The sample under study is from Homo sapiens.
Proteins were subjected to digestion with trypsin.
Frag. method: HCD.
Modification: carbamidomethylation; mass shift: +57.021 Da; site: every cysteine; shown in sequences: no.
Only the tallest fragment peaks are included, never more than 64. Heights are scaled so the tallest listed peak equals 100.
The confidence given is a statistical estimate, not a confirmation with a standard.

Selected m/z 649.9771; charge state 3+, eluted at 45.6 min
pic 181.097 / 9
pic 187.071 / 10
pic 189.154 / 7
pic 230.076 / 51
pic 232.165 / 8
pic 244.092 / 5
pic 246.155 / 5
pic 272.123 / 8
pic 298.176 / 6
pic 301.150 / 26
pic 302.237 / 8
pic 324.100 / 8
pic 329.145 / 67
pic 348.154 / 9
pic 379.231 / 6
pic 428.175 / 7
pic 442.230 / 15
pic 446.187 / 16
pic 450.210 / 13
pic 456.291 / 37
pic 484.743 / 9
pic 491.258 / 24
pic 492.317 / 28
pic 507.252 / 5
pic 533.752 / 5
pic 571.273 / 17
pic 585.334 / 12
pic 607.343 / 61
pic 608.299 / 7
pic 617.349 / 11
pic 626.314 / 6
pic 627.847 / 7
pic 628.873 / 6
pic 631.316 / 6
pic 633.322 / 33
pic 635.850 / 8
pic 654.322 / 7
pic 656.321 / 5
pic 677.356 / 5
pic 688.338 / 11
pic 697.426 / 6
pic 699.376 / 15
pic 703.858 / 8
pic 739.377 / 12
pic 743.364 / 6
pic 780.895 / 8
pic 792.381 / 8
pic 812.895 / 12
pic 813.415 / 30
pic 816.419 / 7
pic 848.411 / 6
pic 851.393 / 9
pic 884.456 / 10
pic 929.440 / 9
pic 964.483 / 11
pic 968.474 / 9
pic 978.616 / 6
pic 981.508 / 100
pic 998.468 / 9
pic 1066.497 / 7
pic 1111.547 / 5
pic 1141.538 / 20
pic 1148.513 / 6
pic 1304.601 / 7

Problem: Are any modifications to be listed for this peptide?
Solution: Yes, it is modified: carbamylation on the N-terminus.

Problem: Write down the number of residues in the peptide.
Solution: Length: 17 residues.

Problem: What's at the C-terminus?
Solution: Arginine (R).

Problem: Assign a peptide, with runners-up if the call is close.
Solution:
- [+43.0058]-GEVITTYCPANNEPIAR	99%

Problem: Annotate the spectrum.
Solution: 981.508 y9; 329.145 b3; 230.076 b2; 456.291 y4; 813.415 y7; 301.150 a3; 491.258 y9++; 1141.538 y10; 571.273 y10++; 699.376 y6; 442.230 b4; 585.334 y5; 964.483 y9-NH3; 884.456 y8; 324.100 internal-YC; 1304.601 y11; 626.314 b6-H2O; 246.155 y2; 244.092 internal-NE

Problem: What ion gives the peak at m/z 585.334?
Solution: The peak at m/z 585.334 is assigned to y5, which represents the last 5 residues (EPIAR), charge 1+.

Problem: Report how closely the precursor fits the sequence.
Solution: Against the calculated m/z of 649.9792, the error is -3.2 ppm.